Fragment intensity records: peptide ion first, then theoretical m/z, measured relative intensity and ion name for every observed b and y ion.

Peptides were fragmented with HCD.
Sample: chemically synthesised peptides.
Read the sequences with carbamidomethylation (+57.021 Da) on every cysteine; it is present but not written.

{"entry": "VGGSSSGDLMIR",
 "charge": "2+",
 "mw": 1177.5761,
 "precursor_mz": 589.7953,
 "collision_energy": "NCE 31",
 "mz_values": [157.097,175.119,214.119,288.203,301.151,388.183,419.243,439.724,483.240,511.750,532.328,540.261,647.354,704.376,791.408,878.440,965.472,1004.472,1022.494,1079.515],
 "intensity_values": [40,28,26,11,8,2,18,4,2,2,44,3,15,76,84,75,24,4,49,100],
 "label": ["b2","y1","b3","y2","b4","b5","y3","y8^2+","y9^2+","y10^2+","y4","y11^2+","y5","y6","y7","y8","y9","b11","y10","y11"]}

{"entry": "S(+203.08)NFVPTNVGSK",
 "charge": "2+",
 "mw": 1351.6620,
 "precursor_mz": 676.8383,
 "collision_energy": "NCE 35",
 "mz_values": [147.113,234.145,291.166,390.235,504.278,605.325,702.378,801.446,948.515],
 "intensity_values": [2,1,5,4,6,3,100,8,5],
 "label": ["y1","y2","y3","y4","y5","y6","y7","y8","y9"]}

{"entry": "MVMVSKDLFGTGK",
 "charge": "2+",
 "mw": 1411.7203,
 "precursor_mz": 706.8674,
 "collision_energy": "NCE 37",
 "mz_values": [147.113,204.134,231.116,305.182,362.157,362.203,433.243,461.225,476.759,509.272,526.293,591.813,622.356,641.347,737.383,791.379,865.478,952.510,1051.578,1182.619],
 "intensity_values": [11,14,100,7,22,22,2,2,6,22,1,4,16,4,22,2,9,37,17,12],
 "label": ["y1","y2","b2","y3","b3","y4","y8^2+","b4","y9^2+","y5","y10^2+","y11^2+","y6","y12^2+","y7","b7","y8","y9","y10","y11"]}

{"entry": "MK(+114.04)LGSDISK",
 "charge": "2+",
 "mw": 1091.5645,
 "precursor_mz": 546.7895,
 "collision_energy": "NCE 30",
 "mz_values": [147.113,234.145,347.229,374.186,462.256,481.269,487.270,549.288,606.309,719.393,746.350,859.434,946.466,961.531],
 "intensity_values": [15,21,12,23,3,21,16,5,45,100,8,7,4,14],
 "label": ["y1","y2","y3","b2","y4","y8^2+","b3","y5","y6","y7","b6","b7","b8","y8"]}

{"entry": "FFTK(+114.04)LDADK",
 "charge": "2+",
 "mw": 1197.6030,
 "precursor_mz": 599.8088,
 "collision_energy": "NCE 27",
 "mz_values": [147.113,262.140,295.144,333.177,396.192,448.204,452.740,526.275,561.288,638.330,751.414,803.426,866.441,904.473,937.478,1051.542,1052.505],
 "intensity_values": [17,6,26,14,4,13,38,25,22,5,6,19,7,100,8,17,9],
 "label": ["y1","y2","b2","y3","b3","y4","y7^2+","y8^2+","y5","b4","b5","y6","b6","y7","b7","y8","b8"]}

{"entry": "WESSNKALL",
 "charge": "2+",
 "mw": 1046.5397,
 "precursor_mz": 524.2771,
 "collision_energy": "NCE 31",
 "mz_values": [132.102,245.186,316.129,402.188,444.318,558.361,604.236,645.393,732.425,803.368,861.468,916.452],
 "intensity_values": [76,33,67,13,22,11,14,22,100,56,62,22],
 "label": ["y1","y2","b2","b7^2+","y4","y5","b5","y6","y7","b7","y8","b8"]}

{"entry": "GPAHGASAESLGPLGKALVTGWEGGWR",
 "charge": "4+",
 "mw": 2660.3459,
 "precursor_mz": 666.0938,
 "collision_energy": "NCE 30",
 "mz_values": [155.081,175.119,361.198,363.178,389.678,395.685,418.220,420.199,424.196,433.194,474.720,475.241,489.736,491.236,518.246,542.963,566.773,578.268,604.284,605.664,623.315,649.305,651.826,671.690,708.873,715.873,751.392,765.415,778.348,790.363,807.934,813.941,842.452,847.385,857.468,865.380,898.994,907.992,936.502,942.510,948.432,978.464,1029.542,1035.485,1047.501,1160.585,1231.622,1245.622,1302.644,1416.738],
 "intensity_values": [5,11,1,5,4,9,8,3,12,12,11,100,5,6,4,8,1,5,75,3,3,12,1,1,11,3,29,7,19,31,42,48,51,77,22,32,7,6,16,7,53,21,6,24,13,8,11,6,3,1],
 "label": ["b2","y1","y2","b4","b9^2+","y6^2+","y3","b5","y7^2+","b10^2+","y8^2+","y4","b11^2+","b6","b12^2+","y15^3+","b13^2+","b7","y5","b20^3+","b14^2+","b8","b15^2+","y19^3+","y13^2+","b16^2+","b17^2+","y14^2+","b9","y6","b18^2+","y15^2+","y16^2+","y7","b19^2+","b10","y17^2+","b20^2+","b21^2+","y18^2+","y8","b11","b22^2+","b12","y9","y10","y11","b14","b15","y13"]}